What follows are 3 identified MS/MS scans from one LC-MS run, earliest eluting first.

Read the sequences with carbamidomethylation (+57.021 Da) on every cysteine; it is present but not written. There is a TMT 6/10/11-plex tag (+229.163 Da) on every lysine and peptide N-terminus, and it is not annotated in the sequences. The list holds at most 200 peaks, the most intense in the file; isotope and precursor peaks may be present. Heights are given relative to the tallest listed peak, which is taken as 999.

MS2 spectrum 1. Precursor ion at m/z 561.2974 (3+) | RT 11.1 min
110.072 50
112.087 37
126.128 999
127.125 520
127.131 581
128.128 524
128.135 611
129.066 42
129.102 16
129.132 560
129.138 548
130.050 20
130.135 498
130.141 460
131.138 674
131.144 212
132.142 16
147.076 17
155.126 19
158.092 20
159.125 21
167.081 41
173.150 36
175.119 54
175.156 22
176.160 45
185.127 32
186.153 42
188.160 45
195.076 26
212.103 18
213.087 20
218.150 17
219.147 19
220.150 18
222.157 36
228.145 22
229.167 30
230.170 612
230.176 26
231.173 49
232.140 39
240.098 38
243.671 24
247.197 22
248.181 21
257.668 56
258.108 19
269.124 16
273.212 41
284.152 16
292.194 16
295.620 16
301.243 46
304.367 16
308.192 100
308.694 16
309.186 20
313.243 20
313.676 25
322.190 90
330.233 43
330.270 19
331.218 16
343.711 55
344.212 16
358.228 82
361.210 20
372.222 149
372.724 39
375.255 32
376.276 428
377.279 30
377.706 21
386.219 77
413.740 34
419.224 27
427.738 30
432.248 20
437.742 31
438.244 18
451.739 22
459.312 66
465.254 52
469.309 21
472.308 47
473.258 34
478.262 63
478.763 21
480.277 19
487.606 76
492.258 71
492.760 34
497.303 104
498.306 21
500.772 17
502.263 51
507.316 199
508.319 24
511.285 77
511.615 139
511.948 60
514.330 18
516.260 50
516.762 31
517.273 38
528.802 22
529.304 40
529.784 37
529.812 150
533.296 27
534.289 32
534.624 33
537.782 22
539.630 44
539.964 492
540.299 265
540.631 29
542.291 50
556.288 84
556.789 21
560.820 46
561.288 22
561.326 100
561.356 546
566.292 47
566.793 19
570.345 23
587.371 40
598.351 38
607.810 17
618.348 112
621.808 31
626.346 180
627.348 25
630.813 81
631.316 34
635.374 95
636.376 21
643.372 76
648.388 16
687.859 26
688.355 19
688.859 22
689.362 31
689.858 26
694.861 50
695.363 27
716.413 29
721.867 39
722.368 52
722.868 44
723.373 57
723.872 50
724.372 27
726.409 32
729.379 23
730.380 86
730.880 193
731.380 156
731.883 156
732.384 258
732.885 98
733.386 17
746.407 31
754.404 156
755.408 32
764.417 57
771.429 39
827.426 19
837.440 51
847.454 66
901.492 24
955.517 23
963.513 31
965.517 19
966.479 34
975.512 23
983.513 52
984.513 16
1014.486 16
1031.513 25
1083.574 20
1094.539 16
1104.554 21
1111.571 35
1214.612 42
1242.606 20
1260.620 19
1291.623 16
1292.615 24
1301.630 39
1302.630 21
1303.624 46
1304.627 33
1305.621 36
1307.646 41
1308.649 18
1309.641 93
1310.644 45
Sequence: QREQM[Oxidation]EQMK
Match probability: 0.99
Cleavages seen: 8 of 8 | Residues the ladder does not order: none
Peak annotations: 376.276 (y1+) | 507.316 (y2+) | 635.374 (y3+) | 764.417 (y4+) | 358.228 (b1+) | 514.330 (b2+) | 257.668 (b2++) | 643.372 (b3+) | 322.190 (b3++) | 771.429 (b4+) | 386.219 (b4++) | 618.348 (y3-NH3+) | 746.407 (y4-H2O+) | 847.454 (y5-CH4SO+) | 975.512 (y6-CH4SO+) | 1104.554 (y7-CH4SO+) | 497.303 (b2-NH3+) | 626.346 (b3-NH3+) | 313.676 (b3-NH3++) | 754.404 (b4-NH3+) | 377.706 (b4-NH3++) | 983.513 (b6-CH4SO+) | 1111.571 (b7-CH4SO+) | 1242.606 (b8-CH4SO+) | 330.233 (a1+) | 539.964 (prec-CH4SO+++) | 112.087 (immonium R-NH3) | 230.170 (tag ion) | 126.128 (tag reporter) | 127.125 (tag reporter) | 127.131 (tag reporter) | 128.128 (tag reporter) | 128.135 (tag reporter) | 129.132 (tag reporter) | 129.138 (tag reporter) | 130.135 (tag reporter) | 130.141 (tag reporter) | 131.138 (tag reporter) | 131.144 (tag reporter) | 132.142 (tag reporter M+1) | 231.173 (tag ion M+1) | 377.279 (y1+ M+1) | 498.306 (b2-NH3+ M+1) | 508.319 (y2+ M+1) | 540.299 (prec-CH4SO+++ M+1) | 540.631 (prec-CH4SO+++ M+2) | 627.348 (b3-NH3+ M+1) | 636.376 (y3+ M+1) | 755.408 (b4-NH3+ M+1) | 984.513 (b6-CH4SO+ M+1)

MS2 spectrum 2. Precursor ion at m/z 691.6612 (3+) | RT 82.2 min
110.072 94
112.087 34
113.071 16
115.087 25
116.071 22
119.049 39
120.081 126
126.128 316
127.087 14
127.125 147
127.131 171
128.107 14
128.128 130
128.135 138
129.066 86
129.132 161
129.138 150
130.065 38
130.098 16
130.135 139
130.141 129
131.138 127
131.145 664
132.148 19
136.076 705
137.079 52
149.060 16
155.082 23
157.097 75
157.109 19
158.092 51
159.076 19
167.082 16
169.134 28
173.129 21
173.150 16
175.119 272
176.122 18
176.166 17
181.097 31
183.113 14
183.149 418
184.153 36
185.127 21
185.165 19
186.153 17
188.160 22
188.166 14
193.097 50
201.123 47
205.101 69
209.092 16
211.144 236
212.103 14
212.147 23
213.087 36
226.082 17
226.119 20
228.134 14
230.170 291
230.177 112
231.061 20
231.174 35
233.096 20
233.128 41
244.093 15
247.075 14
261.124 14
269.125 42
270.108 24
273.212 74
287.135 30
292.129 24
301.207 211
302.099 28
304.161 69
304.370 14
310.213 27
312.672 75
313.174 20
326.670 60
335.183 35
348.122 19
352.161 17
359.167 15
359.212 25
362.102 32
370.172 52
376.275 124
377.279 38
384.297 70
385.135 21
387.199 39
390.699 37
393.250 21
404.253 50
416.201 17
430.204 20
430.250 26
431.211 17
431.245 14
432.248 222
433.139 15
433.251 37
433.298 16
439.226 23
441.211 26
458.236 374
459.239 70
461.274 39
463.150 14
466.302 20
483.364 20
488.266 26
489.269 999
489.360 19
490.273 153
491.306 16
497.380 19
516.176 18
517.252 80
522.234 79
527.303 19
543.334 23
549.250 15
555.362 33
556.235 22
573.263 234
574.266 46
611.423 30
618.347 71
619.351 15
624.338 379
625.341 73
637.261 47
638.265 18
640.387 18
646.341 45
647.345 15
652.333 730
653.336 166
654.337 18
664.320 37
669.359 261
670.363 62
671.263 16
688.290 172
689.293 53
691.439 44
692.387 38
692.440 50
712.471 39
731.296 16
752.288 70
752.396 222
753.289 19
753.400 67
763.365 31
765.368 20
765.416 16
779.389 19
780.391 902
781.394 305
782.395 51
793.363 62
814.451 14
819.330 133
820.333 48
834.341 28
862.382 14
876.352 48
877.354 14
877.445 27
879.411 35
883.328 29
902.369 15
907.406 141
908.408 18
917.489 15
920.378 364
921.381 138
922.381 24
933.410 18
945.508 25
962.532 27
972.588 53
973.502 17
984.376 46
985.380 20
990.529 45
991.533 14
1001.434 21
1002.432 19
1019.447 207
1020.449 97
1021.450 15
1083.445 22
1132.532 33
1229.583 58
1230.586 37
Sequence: AMGYQPLVTMDDAM[Oxidation]ER
Match probability: 0.99
Cleavages seen: 14 of 15 | Residues the ladder does not order: A13-M14
Peak annotations: 175.119 (y1+) | 304.161 (y2+) | 522.234 (y4+) | 637.261 (y5+) | 752.288 (y6+) | 883.328 (y7+) | 984.376 (y8+) | 1083.445 (y9+) | 301.207 (b1+) | 432.248 (b2+) | 489.269 (b3+) | 652.333 (b4+) | 780.391 (b5+) | 877.445 (b6+) | 990.529 (b7+) | 157.109 (y1-H2O+) | 158.092 (y1-NH3+) | 287.135 (y2-NH3+) | 387.199 (y3-CH4SO+) | 458.236 (y4-CH4SO+) | 573.263 (y5-CH4SO+) | 688.290 (y6-CH4SO+) | 819.330 (y7-CH4SO+) | 920.378 (y8-CH4SO+) | 1019.447 (y9-CH4SO+) | 1132.532 (y10-CH4SO+) | 1229.583 (y11-CH4SO+) | 763.365 (b5-NH3+) | 973.502 (b7-NH3+) | 273.212 (a1+) | 404.253 (a2+) | 461.274 (a3+) | 624.338 (a4+) | 752.396 (a5+) | 962.532 (a7+) | 173.129 (internal VT-CO) | 183.113 (internal VT-H2O) | 183.149 (internal PL-CO) | 201.123 (internal VT) | 205.101 (internal TM-CO) | 211.144 (internal PL) | 226.119 (internal QP) | 231.061 (internal DD) | 233.096 (internal TM) | 247.075 (internal MD) | 292.129 (internal YQ) | 302.099 (internal DDA) | 310.213 (internal PLV) | 348.122 (internal TMD) | 362.102 (internal MDD) | 433.139 (internal MDDA) | 463.150 (internal TMDD) | 112.087 (immonium R-NH3) | 136.076 (immonium Y) | 230.170 (tag ion) | 126.128 (tag reporter) | 127.125 (tag reporter) | 127.131 (tag reporter) | 128.128 (tag reporter) | 128.135 (tag reporter) | 129.132 (tag reporter) | 129.138 (tag reporter) | 130.135 (tag reporter) | 130.141 (tag reporter) | 131.138 (tag reporter) | 131.145 (tag reporter) | 132.148 (tag reporter M+1) | 137.079 (immonium Y M+1) | 176.122 (y1+ M+1) | 184.153 (internal PL-CO M+1) | 212.147 (internal PL M+1) | 231.174 (tag ion M+1) | 433.251 (b2+ M+1) | 459.239 (y4-CH4SO+ M+1) | 490.273 (b3+ M+1) | 574.266 (y5-CH4SO+ M+1) | 625.341 (a4+ M+1) | 638.265 (y5+ M+1) | 653.336 (b4+ M+1) | 654.337 (b4+ M+2) | 689.293 (y6-CH4SO+ M+1) | 753.289 (y6+ M+1) | 753.400 (a5+ M+1) | 781.394 (b5+ M+1) | 782.395 (b5+ M+2) | 820.333 (y7-CH4SO+ M+1) | 921.381 (y8-CH4SO+ M+1) | 922.381 (y8-CH4SO+ M+2) | 985.380 (y8+ M+1) | 991.533 (b7+ M+1) | 1020.449 (y9-CH4SO+ M+1) | 1021.450 (y9-CH4SO+ M+2) | 1230.586 (y11-CH4SO+ M+1)

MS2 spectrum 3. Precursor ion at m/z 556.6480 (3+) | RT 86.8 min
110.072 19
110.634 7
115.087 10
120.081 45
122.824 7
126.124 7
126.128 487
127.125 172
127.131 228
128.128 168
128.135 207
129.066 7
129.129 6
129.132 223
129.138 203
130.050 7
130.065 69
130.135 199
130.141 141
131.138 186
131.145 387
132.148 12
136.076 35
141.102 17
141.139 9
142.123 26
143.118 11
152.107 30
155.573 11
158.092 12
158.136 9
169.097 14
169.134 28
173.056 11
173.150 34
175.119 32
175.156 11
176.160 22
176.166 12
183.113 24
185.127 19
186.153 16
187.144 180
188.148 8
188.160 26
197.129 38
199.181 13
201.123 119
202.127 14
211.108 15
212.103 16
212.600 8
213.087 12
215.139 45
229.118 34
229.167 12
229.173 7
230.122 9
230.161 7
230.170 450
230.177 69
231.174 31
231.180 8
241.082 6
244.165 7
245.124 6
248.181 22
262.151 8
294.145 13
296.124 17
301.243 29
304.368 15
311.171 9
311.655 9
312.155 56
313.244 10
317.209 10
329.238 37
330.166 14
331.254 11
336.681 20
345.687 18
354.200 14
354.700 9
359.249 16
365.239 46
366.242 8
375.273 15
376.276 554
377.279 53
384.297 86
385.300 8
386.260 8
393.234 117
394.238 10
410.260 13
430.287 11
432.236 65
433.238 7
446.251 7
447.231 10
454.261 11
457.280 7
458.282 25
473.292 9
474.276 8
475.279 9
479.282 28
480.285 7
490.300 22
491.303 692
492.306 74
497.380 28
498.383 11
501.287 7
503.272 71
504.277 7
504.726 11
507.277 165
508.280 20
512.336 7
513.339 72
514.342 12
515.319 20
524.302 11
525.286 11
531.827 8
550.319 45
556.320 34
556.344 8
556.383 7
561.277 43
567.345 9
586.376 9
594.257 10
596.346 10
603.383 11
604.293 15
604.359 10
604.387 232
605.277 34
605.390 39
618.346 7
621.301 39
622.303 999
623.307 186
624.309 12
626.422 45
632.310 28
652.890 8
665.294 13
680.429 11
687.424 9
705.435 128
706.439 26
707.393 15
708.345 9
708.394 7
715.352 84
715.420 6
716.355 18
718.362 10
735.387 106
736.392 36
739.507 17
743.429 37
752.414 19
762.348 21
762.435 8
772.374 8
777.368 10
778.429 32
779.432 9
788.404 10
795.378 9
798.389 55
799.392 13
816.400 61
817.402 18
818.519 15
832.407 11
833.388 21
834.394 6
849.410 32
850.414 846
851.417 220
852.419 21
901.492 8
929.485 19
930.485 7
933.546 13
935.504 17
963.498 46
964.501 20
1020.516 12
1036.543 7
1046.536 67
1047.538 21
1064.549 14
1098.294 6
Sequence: YNDIDLTIDK
Match probability: 0.99
Cleavages seen: 9 of 9 | Residues the ladder does not order: none
Peak annotations: 376.276 (y1+) | 491.303 (y2+) | 604.387 (y3+) | 705.435 (y4+) | 818.519 (y5+) | 933.546 (y6+) | 393.234 (b1+) | 507.277 (b2+) | 622.303 (b3+) | 735.387 (b4+) | 850.414 (b5+) | 963.498 (b6+) | 1064.549 (b7+) | 359.249 (y1-NH3+) | 473.292 (y2-H2O+) | 474.276 (y2-NH3+) | 586.376 (y3-H2O+) | 687.424 (y4-H2O+) | 604.293 (b3-H2O+) | 605.277 (b3-NH3+) | 718.362 (b4-NH3+) | 832.407 (b5-H2O+) | 833.388 (b5-NH3+) | 1046.536 (b7-H2O+) | 365.239 (a1+) | 479.282 (a2+) | 707.393 (a4+) | 935.504 (a6+) | 187.144 (internal LT-CO) | 197.129 (internal LT-H2O) | 201.123 (internal DI-CO) | 215.139 (internal LT) | 229.118 (internal DI) | 312.155 (internal DLT-H2O) | 330.166 (internal DLT) | 136.076 (immonium Y) | 230.170 (tag ion) | 126.124 (tag reporter) | 126.128 (tag reporter) | 127.125 (tag reporter) | 127.131 (tag reporter) | 128.128 (tag reporter) | 128.135 (tag reporter) | 129.129 (tag reporter) | 129.132 (tag reporter) | 129.138 (tag reporter) | 130.135 (tag reporter) | 130.141 (tag reporter) | 131.138 (tag reporter) | 131.145 (tag reporter) | 132.148 (tag reporter M+1) | 188.148 (internal LT-CO M+1) | 202.127 (internal DI-CO M+1) | 230.122 (internal DI M+1) | 231.174 (tag ion M+1) | 366.242 (a1+ M+1) | 377.279 (y1+ M+1) | 394.238 (b1+ M+1) | 480.285 (a2+ M+1) | 492.306 (y2+ M+1) | 508.280 (b2+ M+1) | 605.390 (y3+ M+1) | 623.307 (b3+ M+1) | 624.309 (b3+ M+2) | 706.439 (y4+ M+1) | 708.394 (a4+ M+1) | 736.392 (b4+ M+1) | 834.394 (b5-NH3+ M+1) | 851.417 (b5+ M+1) | 852.419 (b5+ M+2) | 964.501 (b6+ M+1) | 1047.538 (b7-H2O+ M+1)

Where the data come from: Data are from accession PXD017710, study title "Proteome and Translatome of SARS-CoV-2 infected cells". Derived from Homo sapiens. Sample conditions: run type: fraction series; material: cells; fraction: 3. The proteins underwent trypsin digestion. Instrument: Q Exactive HF; fragmentation: HCD.